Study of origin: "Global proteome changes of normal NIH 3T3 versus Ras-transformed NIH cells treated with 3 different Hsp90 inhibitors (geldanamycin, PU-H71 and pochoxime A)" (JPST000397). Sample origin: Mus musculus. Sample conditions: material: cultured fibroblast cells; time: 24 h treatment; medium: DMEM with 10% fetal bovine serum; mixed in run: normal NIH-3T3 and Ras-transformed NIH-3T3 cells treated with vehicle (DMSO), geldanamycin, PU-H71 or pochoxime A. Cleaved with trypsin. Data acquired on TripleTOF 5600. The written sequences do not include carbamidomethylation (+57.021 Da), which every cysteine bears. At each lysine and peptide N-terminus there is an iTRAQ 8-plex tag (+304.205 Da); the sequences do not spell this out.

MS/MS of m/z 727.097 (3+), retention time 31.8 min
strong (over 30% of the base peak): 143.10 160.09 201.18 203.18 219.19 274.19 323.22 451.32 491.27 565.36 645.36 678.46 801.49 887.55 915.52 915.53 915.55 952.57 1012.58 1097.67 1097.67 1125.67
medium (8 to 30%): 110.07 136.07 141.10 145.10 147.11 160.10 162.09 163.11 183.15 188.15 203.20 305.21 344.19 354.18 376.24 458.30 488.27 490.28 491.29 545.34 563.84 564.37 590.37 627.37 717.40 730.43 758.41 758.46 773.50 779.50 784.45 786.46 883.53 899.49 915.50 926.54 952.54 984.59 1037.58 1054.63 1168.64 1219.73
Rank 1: TRPAANPIQFTLNK (very high, 99%)
Modified residues: only the fixed ones
Elemental formula: C84[13C]14H163N27[15N]2O26
Bonds covered: 9 of 13
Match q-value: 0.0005
Protein match: Ribonucleoside-diphosphate reductase large subunit (Rrm1, P07742)
Residues: 741-754
Taxon: Mus musculus
Order not fixed by the main ion series: T1-A5
Explained peaks: 354.18 [PAAN internal], 451.32 [y1], 545.34 [b2-NH3], 565.36 [y2], 627.37 [b9++], 678.46 [y3], 773.50 [a5], 779.50 [y4], 801.49 [b5], 915.53 [b6], 984.59 [a7], 1012.58 [b7], 1037.58 [y6-NH3], 1054.63 [y6], 1097.67 [a8], 1125.67 [b8]